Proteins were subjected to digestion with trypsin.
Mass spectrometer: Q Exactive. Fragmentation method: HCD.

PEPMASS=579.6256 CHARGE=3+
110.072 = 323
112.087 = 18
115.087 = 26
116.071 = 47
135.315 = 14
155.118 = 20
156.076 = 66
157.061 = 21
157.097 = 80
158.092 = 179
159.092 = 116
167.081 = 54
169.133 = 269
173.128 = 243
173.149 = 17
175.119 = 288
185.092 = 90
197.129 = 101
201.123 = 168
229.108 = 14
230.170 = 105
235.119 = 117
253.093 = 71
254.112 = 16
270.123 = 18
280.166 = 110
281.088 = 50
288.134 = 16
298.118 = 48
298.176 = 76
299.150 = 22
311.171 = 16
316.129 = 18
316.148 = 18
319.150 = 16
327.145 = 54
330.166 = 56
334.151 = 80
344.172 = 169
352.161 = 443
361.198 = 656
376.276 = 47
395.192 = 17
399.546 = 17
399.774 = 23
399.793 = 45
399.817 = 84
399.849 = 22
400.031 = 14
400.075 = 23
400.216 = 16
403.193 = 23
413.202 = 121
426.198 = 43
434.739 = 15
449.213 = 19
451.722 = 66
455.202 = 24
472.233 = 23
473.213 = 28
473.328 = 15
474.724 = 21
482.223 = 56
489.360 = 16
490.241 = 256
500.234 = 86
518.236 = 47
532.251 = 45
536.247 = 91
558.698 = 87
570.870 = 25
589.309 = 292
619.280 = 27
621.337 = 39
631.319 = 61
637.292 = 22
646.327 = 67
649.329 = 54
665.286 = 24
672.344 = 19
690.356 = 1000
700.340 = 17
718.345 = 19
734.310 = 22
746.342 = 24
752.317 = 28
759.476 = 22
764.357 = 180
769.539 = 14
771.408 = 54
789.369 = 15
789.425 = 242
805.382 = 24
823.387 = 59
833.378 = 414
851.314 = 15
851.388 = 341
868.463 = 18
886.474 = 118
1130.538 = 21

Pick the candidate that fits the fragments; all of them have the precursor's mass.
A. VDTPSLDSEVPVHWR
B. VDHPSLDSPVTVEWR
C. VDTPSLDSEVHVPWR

B
The counts of b and y ions that match are 5 for A, 15 for B and 5 for C.

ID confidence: 0.99
Annotated peaks:
| m/z | ion |
|---|---|
| 690.356 | y5 |
| 361.198 | y2 |
| 352.161 | b3 |
| 833.378 | b8-H2O |
| 851.388 | b8 |
| 110.072 | imm. H |
| 589.309 | y4 |
| 175.119 | y1 |
| 169.133 | internal-PV-CO |
| 490.241 | y3 |
| 173.128 | internal-SL-CO |
| 789.425 | y6 |
| 764.357 | b7 |
| 158.092 | y1-NH3 |
| 344.172 | y2-NH3 |
| 201.123 | internal-SL |
| 413.202 | internal-PSLD |
| 886.474 | y7 |
| 235.119 | internal-HP |
| 159.092 | imm. W |
| 280.166 | internal-PSL-H2O |
| 197.129 | internal-PV |
| 536.247 | b5 |
| 185.092 | internal-PS |
| 500.234 | internal-PSLDS |
| 334.151 | b3-H2O |
| 157.097 | internal-PS-CO |
| 298.176 | internal-PSL |
| 253.093 | internal-DH |
| 631.319 | b6-H2O |
| 330.166 | internal-TVE |
| 649.329 | b6 |
| 771.408 | y6-H2O |
| 167.081 | internal-PS-H2O |
| 298.118 | internal-EW-H2O |
| 518.236 | b5-H2O |
| 426.198 | b8(2+) |
| 621.337 | a6 |
| 473.213 | y3-NH3 |
| 746.342 | b7-H2O |
| 472.233 | y3-H2O |
| 1130.538 | b11-H2O |
| 474.724 | b9(2+) |
| 672.344 | y5-H2O |
| 449.213 | b4 |
| 316.148 | internal-SLD |
| 112.087 | imm. R-NH3 |
| 316.129 | internal-EW |
| 868.463 | y7-H2O |
| 288.134 | internal-EW-CO |
| 434.739 | y7-H2O(2+) |